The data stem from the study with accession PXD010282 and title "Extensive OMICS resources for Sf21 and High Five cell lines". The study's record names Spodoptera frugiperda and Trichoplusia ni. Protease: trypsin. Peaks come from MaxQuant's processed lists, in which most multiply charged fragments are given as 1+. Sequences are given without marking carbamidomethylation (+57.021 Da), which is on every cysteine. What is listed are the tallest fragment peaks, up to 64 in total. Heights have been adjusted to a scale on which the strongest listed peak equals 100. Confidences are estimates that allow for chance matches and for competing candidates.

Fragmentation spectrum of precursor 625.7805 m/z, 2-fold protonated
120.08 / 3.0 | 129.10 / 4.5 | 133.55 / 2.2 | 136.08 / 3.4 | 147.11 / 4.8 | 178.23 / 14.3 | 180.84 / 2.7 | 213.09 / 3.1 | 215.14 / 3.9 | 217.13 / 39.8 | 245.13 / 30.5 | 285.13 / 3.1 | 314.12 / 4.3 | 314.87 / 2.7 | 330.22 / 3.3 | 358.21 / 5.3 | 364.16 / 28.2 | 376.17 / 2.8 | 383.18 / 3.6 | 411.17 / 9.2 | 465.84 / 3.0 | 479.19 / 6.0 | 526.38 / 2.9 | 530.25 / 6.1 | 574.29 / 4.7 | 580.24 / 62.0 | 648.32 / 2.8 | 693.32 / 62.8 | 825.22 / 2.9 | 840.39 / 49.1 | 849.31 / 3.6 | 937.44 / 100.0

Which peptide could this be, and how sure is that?
(pyro)-QAMPFITDGCK
Certainty: 99%

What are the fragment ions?
147.11 [y_1], 364.16 [y_3], 479.19 [y_4], 580.24 [y_5], 693.32 [y_6], 840.39 [y_7], 937.44 [y_8], 314.12 [b_3], 411.17 [b_4], 129.10 [y_1-H2O], 383.18 [a_4], 215.14 [int IT], 217.13 [int PF-CO], 245.13 [int PF], 358.21 [int PFI], 120.08 [Imm-F]

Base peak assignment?
m/z 937.44 represents y_8, namely the last 8 residues (PFITDGCK), charge 1+.

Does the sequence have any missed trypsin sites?
Missed cleavages: none.

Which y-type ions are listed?
y1, y3, y4, y5, y6, y7 and y8.

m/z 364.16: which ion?
Peak m/z 364.16 -> y_3: the last 3 residues (GCK), charge 1+.